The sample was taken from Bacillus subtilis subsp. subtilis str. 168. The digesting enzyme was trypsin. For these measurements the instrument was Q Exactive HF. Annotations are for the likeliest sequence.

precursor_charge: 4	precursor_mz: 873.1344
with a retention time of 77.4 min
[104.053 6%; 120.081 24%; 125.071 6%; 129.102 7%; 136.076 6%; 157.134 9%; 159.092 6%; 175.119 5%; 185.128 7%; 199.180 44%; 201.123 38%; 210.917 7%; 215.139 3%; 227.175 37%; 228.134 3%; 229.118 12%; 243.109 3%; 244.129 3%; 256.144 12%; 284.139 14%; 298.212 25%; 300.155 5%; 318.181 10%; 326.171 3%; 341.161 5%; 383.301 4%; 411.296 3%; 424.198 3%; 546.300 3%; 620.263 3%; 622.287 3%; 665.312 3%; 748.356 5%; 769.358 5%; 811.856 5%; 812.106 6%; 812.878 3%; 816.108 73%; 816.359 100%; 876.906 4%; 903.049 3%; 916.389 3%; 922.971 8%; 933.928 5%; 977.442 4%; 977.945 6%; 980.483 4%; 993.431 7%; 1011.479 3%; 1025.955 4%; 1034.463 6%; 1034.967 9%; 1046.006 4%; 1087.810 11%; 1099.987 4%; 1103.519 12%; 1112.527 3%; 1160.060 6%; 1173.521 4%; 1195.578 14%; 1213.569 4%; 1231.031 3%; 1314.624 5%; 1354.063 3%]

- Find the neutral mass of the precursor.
  3488.508 Da; that is (m/z − 1.00728) times 4.

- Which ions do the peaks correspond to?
  816.359 y28(4+) isotope, 816.108 y28(4+), 201.123 a2, 120.081 immonium F, 229.118 b2, 1087.810 y28(3+), 1034.967 y18(2+) isotope, 993.431 y26(3+), 977.945 y17(2+) isotope, 1034.463 y18(2+), 159.092 immonium W, 136.076 immonium Y, 104.053 immonium M, 175.119 y1, 769.358 y13(2+), 933.928 y16(2+), 341.161 int PWG, 977.442 y17(2+), 1099.987 y19(2+), 876.906 y15(2+), 1173.521 y20(2+), 1025.955 y18-NH3(2+), 812.878 y14(2+), 665.312 y11(2+), 326.171 b3, 1231.031 y21(2+), 903.049 y23(3+), 1354.063 y23(2+)

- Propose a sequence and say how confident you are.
  DIPWGTIDMDFMNSNQSAHGDREYGYINSR (near certain, 98%)